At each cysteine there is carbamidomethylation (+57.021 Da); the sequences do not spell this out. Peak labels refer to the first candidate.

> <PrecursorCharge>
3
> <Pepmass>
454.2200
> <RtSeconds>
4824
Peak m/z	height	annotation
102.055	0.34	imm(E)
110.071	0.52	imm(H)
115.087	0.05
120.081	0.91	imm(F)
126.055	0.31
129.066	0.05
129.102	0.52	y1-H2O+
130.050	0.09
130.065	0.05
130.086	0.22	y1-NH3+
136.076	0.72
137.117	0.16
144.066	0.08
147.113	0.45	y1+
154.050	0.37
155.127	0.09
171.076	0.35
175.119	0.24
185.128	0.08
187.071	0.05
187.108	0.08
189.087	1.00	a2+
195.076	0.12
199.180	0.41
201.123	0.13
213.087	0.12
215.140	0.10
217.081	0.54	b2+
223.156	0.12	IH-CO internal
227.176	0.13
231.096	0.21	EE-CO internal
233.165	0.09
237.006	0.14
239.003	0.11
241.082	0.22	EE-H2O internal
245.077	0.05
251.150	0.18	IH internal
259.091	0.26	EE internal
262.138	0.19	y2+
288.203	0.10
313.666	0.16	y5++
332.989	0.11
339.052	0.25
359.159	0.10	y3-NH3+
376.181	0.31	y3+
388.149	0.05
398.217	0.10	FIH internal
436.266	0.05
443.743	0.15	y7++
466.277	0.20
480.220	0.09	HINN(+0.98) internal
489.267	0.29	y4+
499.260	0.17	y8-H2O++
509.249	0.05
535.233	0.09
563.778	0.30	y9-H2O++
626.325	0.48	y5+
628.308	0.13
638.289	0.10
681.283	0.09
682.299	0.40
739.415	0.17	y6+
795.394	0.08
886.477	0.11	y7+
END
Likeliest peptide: SEEEFIHINN(+0.98)K
Conf.: fairly high
Runners-up: none close
Molecular formula: C59H89N15O22; Monoisotopic mass: 1359.6307 Da; Share of listed intensity explained: 58%; Measured neutral mass: 1359.638 Da

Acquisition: The sample is from Homo sapiens. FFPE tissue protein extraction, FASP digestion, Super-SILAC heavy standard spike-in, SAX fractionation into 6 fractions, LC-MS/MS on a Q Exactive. Experimental condition: material: prostate tissue, FFPE radical prostatectomy; method: Super-SILAC spike-in standard, Q Exactive; extract: whole cell protein extract, FASP digest, SAX fractionation. Protein digestion was performed with trypsin. Fragment ions were generated by HCD.